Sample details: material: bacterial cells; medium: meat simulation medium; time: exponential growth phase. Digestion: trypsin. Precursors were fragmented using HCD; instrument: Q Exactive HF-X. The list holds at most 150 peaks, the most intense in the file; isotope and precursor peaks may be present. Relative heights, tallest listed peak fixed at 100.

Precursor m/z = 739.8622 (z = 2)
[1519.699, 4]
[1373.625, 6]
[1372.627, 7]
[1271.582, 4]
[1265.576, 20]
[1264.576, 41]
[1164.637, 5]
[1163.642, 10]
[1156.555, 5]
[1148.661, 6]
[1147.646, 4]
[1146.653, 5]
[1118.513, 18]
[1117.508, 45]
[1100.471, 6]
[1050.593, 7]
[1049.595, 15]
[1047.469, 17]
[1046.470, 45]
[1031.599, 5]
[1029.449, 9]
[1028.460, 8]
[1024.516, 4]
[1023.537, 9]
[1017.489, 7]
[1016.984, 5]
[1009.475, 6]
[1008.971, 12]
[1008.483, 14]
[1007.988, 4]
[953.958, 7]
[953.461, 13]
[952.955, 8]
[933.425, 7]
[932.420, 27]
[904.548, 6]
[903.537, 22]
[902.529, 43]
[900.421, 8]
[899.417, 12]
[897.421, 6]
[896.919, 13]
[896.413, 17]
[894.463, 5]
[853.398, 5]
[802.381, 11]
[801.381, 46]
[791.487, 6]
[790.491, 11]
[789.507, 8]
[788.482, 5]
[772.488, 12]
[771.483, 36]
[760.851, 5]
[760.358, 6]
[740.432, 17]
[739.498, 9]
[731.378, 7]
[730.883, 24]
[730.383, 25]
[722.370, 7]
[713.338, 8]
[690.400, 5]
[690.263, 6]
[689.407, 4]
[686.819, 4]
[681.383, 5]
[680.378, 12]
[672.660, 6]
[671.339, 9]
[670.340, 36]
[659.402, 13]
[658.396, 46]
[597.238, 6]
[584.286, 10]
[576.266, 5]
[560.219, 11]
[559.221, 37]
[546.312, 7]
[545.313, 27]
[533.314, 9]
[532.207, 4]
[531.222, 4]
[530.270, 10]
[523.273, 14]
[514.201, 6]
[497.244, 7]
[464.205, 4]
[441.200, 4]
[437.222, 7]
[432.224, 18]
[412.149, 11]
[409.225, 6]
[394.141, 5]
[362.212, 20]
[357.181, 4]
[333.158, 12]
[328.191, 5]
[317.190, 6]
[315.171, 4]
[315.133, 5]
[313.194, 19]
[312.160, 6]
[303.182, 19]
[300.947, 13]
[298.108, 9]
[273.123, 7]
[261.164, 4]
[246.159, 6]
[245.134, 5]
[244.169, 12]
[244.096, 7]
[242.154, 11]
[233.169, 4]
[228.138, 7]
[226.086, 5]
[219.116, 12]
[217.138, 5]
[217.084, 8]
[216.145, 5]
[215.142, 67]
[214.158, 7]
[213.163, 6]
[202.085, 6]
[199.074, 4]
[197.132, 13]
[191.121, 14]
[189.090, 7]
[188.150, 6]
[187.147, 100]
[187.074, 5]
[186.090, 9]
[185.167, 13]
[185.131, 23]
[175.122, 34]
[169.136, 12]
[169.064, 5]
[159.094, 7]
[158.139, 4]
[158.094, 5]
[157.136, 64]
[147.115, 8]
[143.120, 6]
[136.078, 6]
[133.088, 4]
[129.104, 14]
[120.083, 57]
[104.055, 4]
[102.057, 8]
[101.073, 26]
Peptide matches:
- TLFANMMFNYAR [confident]
Modified residues: none; Bonds covered: 10 of 11; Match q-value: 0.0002; Protein match: Putative transcriptional regulator (NifA/NtrC family), LevR (BTBSAS_40058, A0A1D2KTN0); Protein positions: 151-162; Taxon: Brochothrix thermosphacta; Measured neutral mass: 1477.710 Da; Residues the ladder does not order: T1-L2
Ion assignments: 104.055 = immonium M, 120.083 = immonium F, 136.078 = immonium Y, 158.094 = y1-NH3, 175.122 = y1, 187.147 = a2, 188.150 = a2 isotope, 197.132 = b2-H2O, 215.142 = b2, 216.145 = b2 isotope, 246.159 = y2, 333.158 = int FAN, 362.212 = b3, 409.225 = y3, 464.205 = int FANM, 523.273 = y4, 530.270 = b5-NH3, 670.340 = y5, 671.339 = y5 isotope, 801.381 = y6, 802.381 = y6 isotope, 932.420 = y7, 933.425 = y7 isotope, 1029.449 = y8-NH3, 1046.470 = y8, 1047.469 = y8 isotope, 1100.471 = y9-NH3, 1117.508 = y9, 1118.513 = y9 isotope, 1264.576 = y10, 1265.576 = y10 isotope
Probably mixed in: QGENFMILLEQR (2+), giving 186.090 = b2, 303.182 = y2, 315.133 = b3, 432.224 = y3, 545.313 = y4, 658.396 = y5, 771.483 = y6, 902.529 = y7, 1049.595 = y8, 1163.642 = y9